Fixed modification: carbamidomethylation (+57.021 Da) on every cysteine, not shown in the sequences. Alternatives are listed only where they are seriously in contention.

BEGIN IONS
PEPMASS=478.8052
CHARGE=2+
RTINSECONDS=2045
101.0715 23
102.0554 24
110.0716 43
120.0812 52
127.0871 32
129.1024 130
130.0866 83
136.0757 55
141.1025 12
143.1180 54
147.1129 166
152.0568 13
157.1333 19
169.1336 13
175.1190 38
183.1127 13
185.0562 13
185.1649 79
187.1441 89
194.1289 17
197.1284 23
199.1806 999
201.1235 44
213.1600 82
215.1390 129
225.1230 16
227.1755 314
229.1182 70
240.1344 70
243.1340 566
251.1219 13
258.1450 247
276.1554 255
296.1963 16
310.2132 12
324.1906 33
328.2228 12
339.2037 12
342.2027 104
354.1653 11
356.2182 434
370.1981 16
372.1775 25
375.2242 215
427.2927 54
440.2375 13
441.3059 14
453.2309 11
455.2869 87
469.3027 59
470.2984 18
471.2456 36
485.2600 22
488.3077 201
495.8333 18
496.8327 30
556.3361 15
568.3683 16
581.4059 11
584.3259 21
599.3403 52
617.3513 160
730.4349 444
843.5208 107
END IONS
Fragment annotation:
y1+ +K: 147.1129
y2+ +E: 276.1554
y3+ +V: 375.2242
y4+ +L: 488.3077
y5+ +E: 617.3513
y6+ +L: 730.4349
y7+ +L: 843.5208
b2+ +LL: 227.1755
b4+ +LE: 469.3027
y1-H2O+: 129.1024
y1-NH3+: 130.0866
y2-H2O+: 258.1450
y4-H2O+: 470.2984
y5-H2O+: 599.3403
a2+: 199.1806
a4+: 441.3059
int. LV-CO: 185.1649
int. VE-CO: 201.1235
int. LV: 213.1600
int. LE-CO: 215.1390
int. LE-H2O: 225.1230
int. VE: 229.1182
int. LE: 243.1340
int. ELV-H2O: 324.1906
int. ELV: 342.2027
int. LLE: 356.2182
int. LELV: 455.2869
int. ELVE: 471.2456
imm. E: 102.0554
Leading candidate: LLLELVEK (0.99)
PTMs: none; Molecular formula: C45H81N9O13; Theoretical neutral mass: 955.5954 Da; Share of listed intensity explained: 85%; Neutral mass: 955.596 Da; Residues the ladder does not order: none

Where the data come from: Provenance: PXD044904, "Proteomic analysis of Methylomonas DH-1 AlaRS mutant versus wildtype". Source species: Methylomonas sp. Experimental condition: strain: DH-1; material: cells; medium: nitrate mineral salts medium with 20% methane. The digesting enzyme was trypsin. Spectra were acquired by HCD fragmentation; the instrument was Q Exactive Plus.